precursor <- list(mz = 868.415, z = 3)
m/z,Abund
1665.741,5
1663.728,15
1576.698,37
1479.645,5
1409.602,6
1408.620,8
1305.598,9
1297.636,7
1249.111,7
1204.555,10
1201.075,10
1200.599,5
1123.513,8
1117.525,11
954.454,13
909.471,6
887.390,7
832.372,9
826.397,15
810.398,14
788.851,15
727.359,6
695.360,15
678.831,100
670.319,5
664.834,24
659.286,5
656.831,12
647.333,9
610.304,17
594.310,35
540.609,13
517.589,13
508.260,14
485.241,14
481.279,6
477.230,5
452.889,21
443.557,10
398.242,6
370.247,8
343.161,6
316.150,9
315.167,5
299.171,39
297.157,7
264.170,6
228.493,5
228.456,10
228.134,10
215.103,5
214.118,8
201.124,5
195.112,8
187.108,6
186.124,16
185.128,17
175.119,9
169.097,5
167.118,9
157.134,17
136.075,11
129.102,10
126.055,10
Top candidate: ALNVTVDVQSPACTSYQMTPQGHR, 99%
PTMs: none; Molecular formula: C109H175N33O37S2; Intensity explained: 51%; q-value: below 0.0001; Protein match: Inner centromere protein (INCENP, Q9NQS7); Order not shown by the fragments: A1-L2, T5-Q9, P20-H23
Assignments:
| m/z | ion |
|---|---|
| 299.17 | b_3 |
| 1576.70 | y_14 |
| 594.31 | y_5 |
| 157.13 | a_2 |
| 185.13 | b_2 |
| 186.12 | int. NV-CO |
| 826.40 | y_7 |
| 788.85 | y_14++ |
| 1663.73 | y_15 |
| 695.36 | y_6 |
| 954.45 | y_8 |
| 136.08 | Imm-Y |
| 1117.53 | y_9 |
| 228.13 | int. LN |
| 1204.56 | y_10 |
| 316.15 | int. TVD |
| 175.12 | y_1 |
| 832.37 | y_15++ |
| 1305.60 | y_11 |
| 167.12 | b_2-H2O |
| 214.12 | int. NV |
| 1408.62 | y_12 |
| 370.25 | a_4 |
| 297.16 | int. NVT-H2O |
| 887.39 | y_16-H2O++ |
| 398.24 | b_4 |
| 481.28 | b_5-H2O |
| 187.11 | int. VD-CO |
| 343.16 | int. DVQ |
| 315.17 | int. NVT |
| 201.12 | int. VT |
| 215.10 | int. VD |
| 169.10 | int. PA |
| 1479.65 | y_13 |

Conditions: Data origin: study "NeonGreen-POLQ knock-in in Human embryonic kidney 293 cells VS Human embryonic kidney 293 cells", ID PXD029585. The sample material stems from Homo sapiens. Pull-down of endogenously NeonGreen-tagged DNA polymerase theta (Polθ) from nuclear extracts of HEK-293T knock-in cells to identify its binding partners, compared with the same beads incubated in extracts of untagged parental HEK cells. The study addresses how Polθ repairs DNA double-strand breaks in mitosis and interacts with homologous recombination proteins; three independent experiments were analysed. Experimental condition: strain: HEK-293T; material: nuclear extract; extract: mNeonGreen-Trap immunoprecipitation. The protease used was trypsin. Acquisition details: instrument Orbitrap Exploris 480, fragmentation HCD.